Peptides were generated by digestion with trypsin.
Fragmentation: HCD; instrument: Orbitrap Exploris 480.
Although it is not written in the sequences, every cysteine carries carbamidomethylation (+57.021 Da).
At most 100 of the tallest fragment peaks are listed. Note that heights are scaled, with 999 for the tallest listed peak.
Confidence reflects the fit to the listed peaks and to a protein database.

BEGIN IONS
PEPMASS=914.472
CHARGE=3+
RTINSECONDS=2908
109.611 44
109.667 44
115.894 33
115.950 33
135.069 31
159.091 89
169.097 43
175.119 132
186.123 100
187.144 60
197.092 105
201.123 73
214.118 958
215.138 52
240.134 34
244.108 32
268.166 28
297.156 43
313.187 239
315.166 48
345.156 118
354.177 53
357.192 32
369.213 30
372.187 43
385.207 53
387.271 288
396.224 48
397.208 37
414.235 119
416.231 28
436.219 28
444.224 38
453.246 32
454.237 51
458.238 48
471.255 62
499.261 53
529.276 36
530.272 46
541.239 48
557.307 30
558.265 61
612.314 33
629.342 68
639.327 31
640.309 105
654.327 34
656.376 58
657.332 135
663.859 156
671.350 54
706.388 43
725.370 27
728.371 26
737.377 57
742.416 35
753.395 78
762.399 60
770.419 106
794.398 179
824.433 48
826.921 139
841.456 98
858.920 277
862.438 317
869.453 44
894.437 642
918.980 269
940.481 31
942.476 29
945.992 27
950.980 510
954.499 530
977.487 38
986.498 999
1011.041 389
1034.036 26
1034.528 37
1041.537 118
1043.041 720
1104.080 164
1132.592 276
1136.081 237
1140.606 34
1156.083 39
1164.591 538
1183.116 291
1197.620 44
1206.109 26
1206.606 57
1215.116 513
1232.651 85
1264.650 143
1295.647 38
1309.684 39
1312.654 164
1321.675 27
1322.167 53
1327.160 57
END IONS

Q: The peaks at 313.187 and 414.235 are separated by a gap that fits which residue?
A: Subtraction gives 101.048, which matches the residue mass of threonine (T) (101.048).

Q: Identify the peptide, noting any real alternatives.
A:
* VNVTGWLALAENM[Oxidation]PSGTATRPGDVLR (99%)

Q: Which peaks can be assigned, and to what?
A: 175.12 (y1), 387.27 (y3), 656.38 (y6), 663.86 (y13²⁺), 737.38 (y14²⁺), 794.40 (y15²⁺), 858.92 (y16²⁺), 894.44 (y17²⁺), 950.98 (y18²⁺), 986.50 (y19²⁺), 1043.04 (y20²⁺), 1136.08 (y21²⁺), 1164.59 (y22²⁺), 1215.12 (y23²⁺), 1264.65 (y24²⁺), 1321.68 (y25²⁺), 214.12 (b2), 313.19 (b3), 414.24 (b4), 471.26 (b5), 657.33 (b6), 770.42 (b7), 841.46 (b8), 1309.68 (y13-NH3), 728.37 (y14-H2O²⁺), 762.40 (y15-CH4SO²⁺), 826.92 (y16-CH4SO²⁺), 862.44 (y17-CH4SO²⁺), 918.98 (y18-CH4SO²⁺), 942.48 (y18-NH3²⁺), 954.50 (y19-CH4SO²⁺), 977.49 (y19-H2O²⁺), 1011.04 (y20-CH4SO²⁺), 1034.04 (y20-H2O²⁺), 1104.08 (y21-CH4SO²⁺), 1132.59 (y22-CH4SO²⁺), 1156.08 (y22-NH3²⁺), 1183.12 (y23-CH4SO²⁺), 1206.11 (y23-H2O²⁺), 1206.61 (y23-NH3²⁺), 1232.65 (y24-CH4SO²⁺), 1312.65 (y25-H2O²⁺), 197.09 (b2-NH3), 396.22 (b4-H2O), 397.21 (b4-NH3), 453.25 (b5-H2O), 639.33 (b6-H2O), 640.31 (b6-NH3), 753.40 (b7-NH3), 824.43 (b8-NH3), 186.12 (a2), 629.34 (a6), 201.12 (internal VT), 244.11 (internal GW), 297.16 (internal NVT-H2O), 315.17 (internal NVT), 345.16 (internal TGW), 357.19 (internal GWL), 372.19 (internal NVTG), 385.21 (internal ALAE), 444.22 (internal VTGW), 458.24 (internal TGWL), 159.09 (imm W), 1322.17 (y25²⁺+i)

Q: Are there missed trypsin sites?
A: There are none.